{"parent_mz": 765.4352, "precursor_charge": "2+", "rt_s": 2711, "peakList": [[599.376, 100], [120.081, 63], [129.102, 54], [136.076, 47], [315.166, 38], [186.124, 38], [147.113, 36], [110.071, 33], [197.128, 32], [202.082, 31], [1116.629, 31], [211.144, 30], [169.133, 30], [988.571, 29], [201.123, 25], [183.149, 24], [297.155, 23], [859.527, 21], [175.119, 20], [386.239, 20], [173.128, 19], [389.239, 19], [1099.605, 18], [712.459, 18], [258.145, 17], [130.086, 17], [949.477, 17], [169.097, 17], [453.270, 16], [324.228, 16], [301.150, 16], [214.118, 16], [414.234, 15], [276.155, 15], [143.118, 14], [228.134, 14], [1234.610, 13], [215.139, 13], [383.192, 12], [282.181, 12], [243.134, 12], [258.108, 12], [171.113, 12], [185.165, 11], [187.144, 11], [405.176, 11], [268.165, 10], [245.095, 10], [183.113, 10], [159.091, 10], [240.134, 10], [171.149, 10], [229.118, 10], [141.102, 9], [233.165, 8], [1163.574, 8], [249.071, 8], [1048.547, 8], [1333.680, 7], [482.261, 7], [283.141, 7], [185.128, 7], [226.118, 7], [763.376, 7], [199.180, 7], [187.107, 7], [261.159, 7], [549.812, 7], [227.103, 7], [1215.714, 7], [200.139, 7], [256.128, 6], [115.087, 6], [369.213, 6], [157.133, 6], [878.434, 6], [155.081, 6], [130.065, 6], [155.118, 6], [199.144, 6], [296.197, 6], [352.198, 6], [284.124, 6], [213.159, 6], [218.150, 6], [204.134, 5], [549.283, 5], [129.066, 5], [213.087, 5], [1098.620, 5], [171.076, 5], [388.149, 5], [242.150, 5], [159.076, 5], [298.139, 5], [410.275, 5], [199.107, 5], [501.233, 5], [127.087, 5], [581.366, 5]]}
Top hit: ISNVQEFLPLLEK [very high]
Molecular formula: C71H116N16O21
Calculated monoisotopic mass: 1528.8501 Da
Precursor mass error: +3.8 ppm
Matched intensity: 46%
Protein: Chaperonin GroEL (groEL, B5Y894)
Protein's organism: Coprothermobacter proteolyticus
Neutral mass: 1528.856 Da
Order taken from the database: I1-S2, P9-L10
Labelled peaks: 147.113 -> y1, 276.155 -> y2, 389.239 -> y3, 599.376 -> y5, 712.459 -> y6, 859.527 -> y7, 988.571 -> y8, 1116.629 -> y9, 201.123 -> b2, 315.166 -> b3, 414.234 -> b4, 129.102 -> y1-H2O, 130.086 -> y1-NH3, 258.145 -> y2-H2O, 581.366 -> y5-H2O, 1098.620 -> y9-H2O, 1099.605 -> y9-NH3, 549.812 -> y9-H2O++, 183.113 -> b2-H2O, 297.155 -> b3-H2O, 298.139 -> b3-NH3, 173.128 -> a2, 386.239 -> a4, 283.141 -> SNV-H2O internal, 301.150 -> SNV internal, 324.228 -> LPL internal, 405.176 -> QEF internal, 453.270 -> PLLE internal, 120.081 -> immonium F

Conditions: Sample conditions: organism: SEM1b microbial consortium (Ruminiclostridium thermocellum, Coprothermobacter proteolyticus, Methanothermobacter thermautotrophicus and others); material: cells from culture; medium: spruce cellulose medium; time: 13 h. Proteolysis: trypsin. Acquisition details: instrument Q Exactive, fragmentation HCD.